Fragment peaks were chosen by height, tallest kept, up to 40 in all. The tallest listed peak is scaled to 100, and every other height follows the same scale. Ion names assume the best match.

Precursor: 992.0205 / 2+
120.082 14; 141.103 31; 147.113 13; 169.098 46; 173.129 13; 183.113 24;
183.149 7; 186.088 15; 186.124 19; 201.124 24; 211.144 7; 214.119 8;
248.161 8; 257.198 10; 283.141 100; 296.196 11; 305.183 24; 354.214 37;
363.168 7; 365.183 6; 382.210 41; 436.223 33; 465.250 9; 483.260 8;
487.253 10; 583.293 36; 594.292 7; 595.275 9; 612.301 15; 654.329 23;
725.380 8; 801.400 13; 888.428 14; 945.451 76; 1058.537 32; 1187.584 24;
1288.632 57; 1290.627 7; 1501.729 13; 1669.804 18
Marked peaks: 147.113 = y1 +K | 248.161 = y2 +T | 305.183 = y3 +G | 436.223 = y4 +M | 583.293 = y5 +F | 654.329 = y6 +A | 801.400 = y7 +F | 888.428 = y8 +S | 945.451 = y9 +G | 1058.537 = y10 +I | 1187.584 = y11 +E | 594.292 = y11^2 | 1288.632 = y12 +T | 1501.729 = y14 +NV | 201.124 = b2 +VT | 183.113 = b2-H2O | 296.196 = b3-H2O | 173.129 = a2 | 141.103 = int. PA-CO | 169.098 = int. PA | 183.149 = int. IP-CO | 186.088 = int. AN | 186.124 = int. NV-CO | 211.144 = int. IP | 214.119 = int. NV | 283.141 = int. PAN | 363.168 = int. GSFA | 382.210 = int. PANV | 483.260 = int. PANVT | 612.301 = int. PANVTE | 120.082 = immonium F
Best candidate: VTIPANVTEIGSFAFMGTK (confidence 0.99)
Monoisotopic mass: 1982.0183 Da
Error: +4.1 ppm
Matched intensity: 87%
Backbone bonds with an ion: 14 of 18
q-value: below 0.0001
Neutral mass: 1982.026 Da

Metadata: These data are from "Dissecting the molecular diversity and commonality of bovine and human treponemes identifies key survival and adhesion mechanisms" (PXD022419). Conditions of this sample: material: cell pellet. Digestion of the proteins employed trypsin. Instrument used: Q Exactive.